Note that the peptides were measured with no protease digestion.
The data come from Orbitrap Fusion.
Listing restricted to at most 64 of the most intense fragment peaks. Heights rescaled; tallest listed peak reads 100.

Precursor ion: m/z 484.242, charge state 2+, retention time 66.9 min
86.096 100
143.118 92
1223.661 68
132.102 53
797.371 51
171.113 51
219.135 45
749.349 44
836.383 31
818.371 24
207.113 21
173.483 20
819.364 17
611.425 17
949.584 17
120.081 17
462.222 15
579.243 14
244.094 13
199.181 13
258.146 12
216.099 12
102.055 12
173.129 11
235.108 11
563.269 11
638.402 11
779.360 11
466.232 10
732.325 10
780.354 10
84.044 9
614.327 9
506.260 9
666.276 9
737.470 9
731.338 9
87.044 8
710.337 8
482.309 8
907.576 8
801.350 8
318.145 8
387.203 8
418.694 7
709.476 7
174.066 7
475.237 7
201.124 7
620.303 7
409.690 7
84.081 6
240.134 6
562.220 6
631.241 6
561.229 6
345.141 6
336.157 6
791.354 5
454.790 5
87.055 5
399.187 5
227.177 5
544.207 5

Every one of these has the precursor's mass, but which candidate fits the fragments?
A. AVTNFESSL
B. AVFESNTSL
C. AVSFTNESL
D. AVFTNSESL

The answer is AVSFTNESL, option C. The number of matched b and y ions is 6 for A, 6 for B, 12 for C and 7 for D.

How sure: 99%
Annotation: immonium E-18 = 84.044 | immonium L/I = 86.096 | immonium N = 87.055 | immonium E = 102.055 | immonium F = 120.081 | y1 = 132.102 | a2 = 143.118 | b2 = 171.113 | y2-18 = 201.124 | int(SF-28) = 207.113 | int(TN) = 216.099 | y2 = 219.135 | int(SF) = 235.108 | b3-18 = 240.134 | int(NE) = 244.094 | b3 = 258.146 | int(SFT-18) = 318.145 | int(SFT) = 336.157 | int(TNE) = 345.141 | b4-18 = 387.203 | y4 = 462.222 | p-18^2 = 475.237 | b5 = 506.260 | y5 = 563.269 | b6 = 620.303 | y6 = 710.337 | b7-18 = 731.338 | b7-17 = 732.325 | b7 = 749.349 | y7-18 = 779.360 | y7 = 797.371 | b8-18 = 818.371 | b8 = 836.383